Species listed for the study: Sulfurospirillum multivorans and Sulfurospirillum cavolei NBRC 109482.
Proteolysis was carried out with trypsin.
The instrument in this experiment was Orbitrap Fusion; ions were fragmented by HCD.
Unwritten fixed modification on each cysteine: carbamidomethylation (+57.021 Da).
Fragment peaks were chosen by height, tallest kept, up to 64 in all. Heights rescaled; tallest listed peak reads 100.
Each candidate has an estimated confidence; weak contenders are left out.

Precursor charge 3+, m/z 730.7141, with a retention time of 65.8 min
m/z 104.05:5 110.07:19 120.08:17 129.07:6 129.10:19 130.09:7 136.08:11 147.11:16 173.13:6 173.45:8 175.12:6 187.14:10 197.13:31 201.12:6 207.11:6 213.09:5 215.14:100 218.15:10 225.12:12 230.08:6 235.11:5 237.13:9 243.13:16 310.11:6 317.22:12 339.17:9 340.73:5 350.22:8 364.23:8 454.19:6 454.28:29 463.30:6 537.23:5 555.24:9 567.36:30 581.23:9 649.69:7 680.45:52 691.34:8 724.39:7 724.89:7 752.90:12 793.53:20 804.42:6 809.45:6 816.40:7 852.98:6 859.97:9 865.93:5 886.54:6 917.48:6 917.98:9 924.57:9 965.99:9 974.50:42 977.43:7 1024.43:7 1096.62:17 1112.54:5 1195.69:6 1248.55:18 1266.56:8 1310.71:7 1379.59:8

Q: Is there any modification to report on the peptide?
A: No, none.

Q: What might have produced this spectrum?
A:
  EINDTLGHDVGDMILIHVAK: very strong, 99%

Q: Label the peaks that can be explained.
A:
* 147.11 = y1
* 218.15 = y2
* 317.22 = y3
* 454.28 = y4
* 567.36 = y5
* 680.45 = y6
* 340.73 = y6^2+
* 793.53 = y7
* 924.57 = y8
* 1096.62 = y10
* 1195.69 = y11
* 1310.71 = y12
* 724.39 = y13^2+
* 752.90 = y14^2+
* 809.45 = y15^2+
* 859.97 = y16^2+
* 917.48 = y17^2+
* 974.50 = y18^2+
* 243.13 = b2
* 1266.56 = b12
* 129.10 = y1-H2O
* 130.09 = y1-NH3
* 201.12 = y2-NH3
* 965.99 = y18-NH3^2+
* 225.12 = b2-H2O
* 339.17 = b3-H2O
* 454.19 = b4-H2O
* 555.24 = b5-H2O
* 977.43 = b9-H2O
* 1248.55 = b12-H2O
* 1379.59 = b13-H2O
* 215.14 = a2
* 230.08 = int. ND
* 237.13 = int. HV
* 310.11 = int. GHD
* 350.22 = int. IHV
* 364.23 = int. LIH
* 463.30 = int. LIHV
* 104.05 = imm M
* 110.07 = imm H
* 724.89 = y13^2+ 13C
* 917.98 = y17^2+ 13C